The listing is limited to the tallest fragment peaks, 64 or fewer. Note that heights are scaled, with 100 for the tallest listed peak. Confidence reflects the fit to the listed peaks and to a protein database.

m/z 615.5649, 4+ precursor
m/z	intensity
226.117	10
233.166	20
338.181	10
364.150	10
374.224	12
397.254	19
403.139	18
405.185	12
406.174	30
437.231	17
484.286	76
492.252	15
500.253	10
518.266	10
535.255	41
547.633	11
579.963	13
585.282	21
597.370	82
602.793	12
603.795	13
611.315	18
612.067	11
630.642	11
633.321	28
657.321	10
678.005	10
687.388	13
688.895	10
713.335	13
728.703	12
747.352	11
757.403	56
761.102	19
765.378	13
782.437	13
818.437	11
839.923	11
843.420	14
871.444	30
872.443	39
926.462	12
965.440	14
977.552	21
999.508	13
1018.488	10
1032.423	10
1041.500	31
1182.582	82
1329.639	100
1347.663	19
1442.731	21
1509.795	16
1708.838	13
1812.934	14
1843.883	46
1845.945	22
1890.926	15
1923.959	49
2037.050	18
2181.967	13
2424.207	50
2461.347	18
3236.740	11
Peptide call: QFFLNNWHIFLQNC[Carbamidomethyl]LSHLK (near certain)
Formula: C116H167N31O27S; Bond coverage: 11 of 18; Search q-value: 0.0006; From protein: FRY like transcription coactivator (Fryl, F8VQ05); Protein positions: 327-345; Neutral mass: 2458.230 Da; Stretches of unproven order: Q1-F2, N5-W7, H8-F10, H17-K19
Identified fragments:
- y3, 397.254
- y4, 484.286
- y5, 597.370
- y6, 757.403
- y7, 871.444
- y8, 999.508
- y8++, 500.253
- y12, 1509.795
- y15, 1923.959
- y16, 2037.050
- y17+++, 728.703
- b10, 1347.663
- y13-NH3++, 839.923
- b3-H2O, 405.185
- b3-NH3, 406.174
- b6-NH3, 747.352
- b8-H2O++, 535.255
- b9-H2O, 1182.582
- b10-H2O, 1329.639
- b11-H2O, 1442.731
- b13-NH3++, 843.420
- p-NH3++++, 611.315
- internal LSH, 338.181
- internal QNC[Carbamidomethyl], 403.139
- internal WHI, 437.231

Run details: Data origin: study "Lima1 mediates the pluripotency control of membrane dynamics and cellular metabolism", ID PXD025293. The biological material was derived from Mus musculus. Conditions of this sample: treatment: proximity-dependent biotinylation of Lima1 interactors; extract: anti-biotin antibody enrichment of biotinylated peptides. The proteins underwent trypsin digestion. Data acquired on timsTOF Pro. The software merged each recognised isotope cluster into one peak at charge 1.